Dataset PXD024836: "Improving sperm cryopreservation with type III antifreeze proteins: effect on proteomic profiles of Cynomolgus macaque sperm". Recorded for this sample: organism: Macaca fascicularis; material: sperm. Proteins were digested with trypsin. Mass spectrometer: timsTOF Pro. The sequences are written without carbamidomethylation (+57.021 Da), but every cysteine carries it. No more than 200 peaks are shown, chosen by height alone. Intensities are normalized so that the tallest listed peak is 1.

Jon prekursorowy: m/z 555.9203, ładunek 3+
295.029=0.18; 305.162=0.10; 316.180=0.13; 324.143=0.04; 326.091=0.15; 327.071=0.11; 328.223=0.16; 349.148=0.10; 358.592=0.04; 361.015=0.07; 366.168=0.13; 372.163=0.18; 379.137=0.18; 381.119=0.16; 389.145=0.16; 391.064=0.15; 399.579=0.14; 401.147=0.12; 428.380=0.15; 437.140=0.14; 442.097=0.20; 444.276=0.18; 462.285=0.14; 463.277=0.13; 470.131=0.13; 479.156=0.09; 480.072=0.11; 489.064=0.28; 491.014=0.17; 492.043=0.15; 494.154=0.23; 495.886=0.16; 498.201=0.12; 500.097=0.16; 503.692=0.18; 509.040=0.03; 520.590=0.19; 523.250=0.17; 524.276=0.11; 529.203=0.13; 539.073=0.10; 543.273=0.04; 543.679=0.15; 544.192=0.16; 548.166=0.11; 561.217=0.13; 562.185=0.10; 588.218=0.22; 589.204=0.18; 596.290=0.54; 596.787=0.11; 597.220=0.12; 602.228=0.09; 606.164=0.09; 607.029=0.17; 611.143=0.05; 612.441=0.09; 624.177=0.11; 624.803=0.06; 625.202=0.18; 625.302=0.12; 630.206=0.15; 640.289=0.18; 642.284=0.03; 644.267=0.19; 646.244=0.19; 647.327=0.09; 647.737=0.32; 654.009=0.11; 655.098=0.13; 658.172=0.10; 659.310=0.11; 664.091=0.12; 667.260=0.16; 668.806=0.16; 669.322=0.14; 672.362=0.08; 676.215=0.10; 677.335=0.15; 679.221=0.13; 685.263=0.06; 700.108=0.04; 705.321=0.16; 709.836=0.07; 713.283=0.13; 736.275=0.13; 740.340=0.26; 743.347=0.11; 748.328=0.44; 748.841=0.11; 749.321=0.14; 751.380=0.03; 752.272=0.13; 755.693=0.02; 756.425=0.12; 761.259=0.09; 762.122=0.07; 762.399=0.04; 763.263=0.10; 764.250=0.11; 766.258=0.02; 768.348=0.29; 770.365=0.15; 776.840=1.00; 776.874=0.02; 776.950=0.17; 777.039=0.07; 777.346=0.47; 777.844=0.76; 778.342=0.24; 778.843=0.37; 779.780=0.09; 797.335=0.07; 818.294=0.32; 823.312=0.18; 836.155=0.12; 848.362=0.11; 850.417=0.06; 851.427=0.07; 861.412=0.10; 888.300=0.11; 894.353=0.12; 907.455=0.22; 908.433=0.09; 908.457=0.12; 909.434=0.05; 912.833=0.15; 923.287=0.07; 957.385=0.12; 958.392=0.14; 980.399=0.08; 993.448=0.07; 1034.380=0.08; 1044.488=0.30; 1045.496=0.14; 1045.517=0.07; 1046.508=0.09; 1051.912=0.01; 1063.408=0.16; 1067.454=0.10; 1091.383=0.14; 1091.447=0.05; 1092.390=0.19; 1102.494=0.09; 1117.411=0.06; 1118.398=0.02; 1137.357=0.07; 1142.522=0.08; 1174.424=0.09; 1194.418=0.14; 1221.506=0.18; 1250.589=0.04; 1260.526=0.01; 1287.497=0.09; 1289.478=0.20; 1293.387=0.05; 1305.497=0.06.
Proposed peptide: IGCSGFHGDCLTLTK, probability 0.70; else something unlisted, probability 0.30
Neutral mass: 1664.739 Da
Fragment assignments:
- 444.276: y4-H2O+
- 462.285: y4+
- 596.290: y10++
- 596.787: y10++ iso1
- 624.803: y11++
- 644.267: b12-H2O++
- 659.310: y12-H2O++
- 748.328: y13++
- 776.840: y14++
- 850.417: y7+
- 907.455: y8+
- 908.457: y8+ iso1
- 1044.488: y9+
- 1045.496: y9+ iso1
- 1046.508: y9+ iso2
- 1091.383: b10+
- 1092.390: b10+ iso1
- 1287.497: b12-H2O+
- 1305.497: b12+